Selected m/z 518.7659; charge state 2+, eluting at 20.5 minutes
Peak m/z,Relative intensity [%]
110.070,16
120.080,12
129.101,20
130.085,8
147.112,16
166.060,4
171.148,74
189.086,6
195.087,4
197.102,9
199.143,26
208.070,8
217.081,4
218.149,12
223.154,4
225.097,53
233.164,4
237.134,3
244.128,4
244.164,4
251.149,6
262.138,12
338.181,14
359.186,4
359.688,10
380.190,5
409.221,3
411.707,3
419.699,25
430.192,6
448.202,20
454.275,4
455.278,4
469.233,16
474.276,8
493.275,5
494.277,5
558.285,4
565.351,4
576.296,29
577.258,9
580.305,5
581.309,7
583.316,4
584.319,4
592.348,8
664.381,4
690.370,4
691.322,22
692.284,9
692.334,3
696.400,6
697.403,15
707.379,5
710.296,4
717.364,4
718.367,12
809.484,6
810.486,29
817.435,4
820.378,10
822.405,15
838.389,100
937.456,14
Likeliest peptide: VVFDKGEDK (prob. 99%)
Mods: none | Calculated monoisotopic mass: 1035.5237 Da | Explained intensity: 53% | Bond coverage: 7 of 8 | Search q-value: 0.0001 | From protein: Hypothetical lipoprotein (Fjoh_4978, A5F9Z8) | Location: 38-46 | Taxon: Flavobacterium johnsoniae | Precursor neutral mass: 1035.517 Da | Order not shown by the fragments: G6-E7
Peak assignments:
  147.112 y1
  262.138 y2
  448.202 y4
  576.296 y5
  691.322 y6
  838.389 y7
  419.699 y7++
  937.456 y8
  469.233 y8++
  199.143 b2
  129.101 y1-H2O
  130.085 y1-NH3
  244.128 y2-H2O
  430.192 y4-H2O
  558.285 y5-H2O
  820.378 y7-H2O
  171.148 a2
  120.080 Imm-F
Looks chimeric with: SHLLEHVAK [z=2] - y2 218.149, b2 225.097, b3 338.181, y4 454.275, b5 580.305, y5 583.316, y6 696.400, b6 717.364, y7 809.484

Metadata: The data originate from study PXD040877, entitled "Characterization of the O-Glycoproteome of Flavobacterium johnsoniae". The sample was prepared from Flavobacterium johnsoniae UW101. Conditions of this sample: strain: UW101; material: soluble fraction; extract: SDS-PAGE gel bands, trypsin digest. Digestion protease: trypsin. Spectra were acquired on Orbitrap Fusion Lumos.